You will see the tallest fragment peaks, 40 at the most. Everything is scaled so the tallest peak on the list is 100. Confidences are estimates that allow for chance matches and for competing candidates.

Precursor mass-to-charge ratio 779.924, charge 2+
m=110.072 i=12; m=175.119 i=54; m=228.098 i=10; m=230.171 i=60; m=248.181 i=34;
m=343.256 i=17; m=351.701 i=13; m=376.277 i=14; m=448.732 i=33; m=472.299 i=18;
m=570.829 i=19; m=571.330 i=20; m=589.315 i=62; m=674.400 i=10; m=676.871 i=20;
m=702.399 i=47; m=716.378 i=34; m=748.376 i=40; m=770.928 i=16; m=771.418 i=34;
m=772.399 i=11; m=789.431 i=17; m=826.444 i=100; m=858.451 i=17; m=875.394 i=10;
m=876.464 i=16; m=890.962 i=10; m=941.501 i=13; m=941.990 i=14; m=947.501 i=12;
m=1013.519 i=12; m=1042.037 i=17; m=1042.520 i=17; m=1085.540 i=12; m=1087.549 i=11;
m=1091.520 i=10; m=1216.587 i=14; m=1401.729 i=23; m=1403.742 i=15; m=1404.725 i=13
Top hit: [TMT6plex]-LELVNSQQNER (confidence 90%)
Formula: C62[13C]4H112N19[15N]O23
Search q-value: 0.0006
Neutral mass: 1557.833 Da
Order not shown by the fragments: L3-V4, N5-E10
Fragment matches:
m=110.072 i=12 (?); m=175.119 i=54 (y1); m=228.098 i=10 (?); m=230.171 i=60 (intact tag); m=248.181 i=34 (?);
m=343.256 i=17 (b1); m=351.701 i=13 (?); m=376.277 i=14 (?); m=448.732 i=33 (?); m=472.299 i=18 (b2);
m=570.829 i=19 (?); m=571.330 i=20 (?); m=589.315 i=62 (?); m=674.400 i=10 (?); m=676.871 i=20 (?);
m=702.399 i=47 (?); m=716.378 i=34 (?); m=748.376 i=40 (?); m=770.928 i=16 (precursor-H2O²⁺); m=771.418 i=34 (precursor-NH3²⁺);
m=772.399 i=11 (?); m=789.431 i=17 (?); m=826.444 i=100 (?); m=858.451 i=17 (?); m=875.394 i=10 (y7);
m=876.464 i=16 (?); m=890.962 i=10 (?); m=941.501 i=13 (?); m=941.990 i=14 (?); m=947.501 i=12 (?);
m=1013.519 i=12 (?); m=1042.037 i=17 (?); m=1042.520 i=17 (?); m=1085.540 i=12 (?); m=1087.549 i=11 (y9);
m=1091.520 i=10 (?); m=1216.587 i=14 (y10); m=1401.729 i=23 (?); m=1403.742 i=15 (?); m=1404.725 i=13 (?)
Likely also present: [TMT6plex]-TNSGISSASGGSTEPTTPDSERPAQALLR, 4+, precursor 779.90. Ions: b4 589.32; b5 702.40; b6 789.43; b7 876.46; b8 947.50

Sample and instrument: Sample: Rattus norvegicus. Digestion protease: trypsin. The measurements used Q Exactive HF as the mass spectrometer and HCD for fragmentation.